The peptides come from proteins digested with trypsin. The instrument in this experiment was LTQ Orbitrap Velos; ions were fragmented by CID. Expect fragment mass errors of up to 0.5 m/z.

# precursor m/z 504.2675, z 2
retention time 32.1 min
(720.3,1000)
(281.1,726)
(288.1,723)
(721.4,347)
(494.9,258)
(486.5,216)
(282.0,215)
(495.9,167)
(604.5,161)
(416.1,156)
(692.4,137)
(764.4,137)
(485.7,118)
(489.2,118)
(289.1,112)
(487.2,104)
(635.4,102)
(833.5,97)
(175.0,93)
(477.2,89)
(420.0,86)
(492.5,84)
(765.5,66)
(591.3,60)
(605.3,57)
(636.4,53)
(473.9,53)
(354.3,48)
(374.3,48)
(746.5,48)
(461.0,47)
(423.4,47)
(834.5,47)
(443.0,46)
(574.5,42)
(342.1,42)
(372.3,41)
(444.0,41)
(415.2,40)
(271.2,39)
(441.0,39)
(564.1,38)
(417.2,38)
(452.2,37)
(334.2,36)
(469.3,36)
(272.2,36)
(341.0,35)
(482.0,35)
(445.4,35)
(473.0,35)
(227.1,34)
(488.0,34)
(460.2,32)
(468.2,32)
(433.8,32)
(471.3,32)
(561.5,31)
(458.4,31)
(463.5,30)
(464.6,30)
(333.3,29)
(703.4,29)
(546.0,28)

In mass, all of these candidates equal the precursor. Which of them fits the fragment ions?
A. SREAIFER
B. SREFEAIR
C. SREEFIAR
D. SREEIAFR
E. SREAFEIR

SREAFEIR, candidate E. b and y ions that find a matching peak: 8 for A, 9 for B, 6 for C, 6 for D and 11 for E.

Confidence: confident, 99%
Peaks accounted for:
b6	720.3
y2	288.1
b6 13C	721.4
y6	764.4
y5	635.4
b7	833.5
y1	175.0
y6 13C	765.5
b5	591.3
y5 13C	636.4
y6-H2O	746.5
b7 13C	834.5
y2-NH3	271.2
b2-NH3	227.1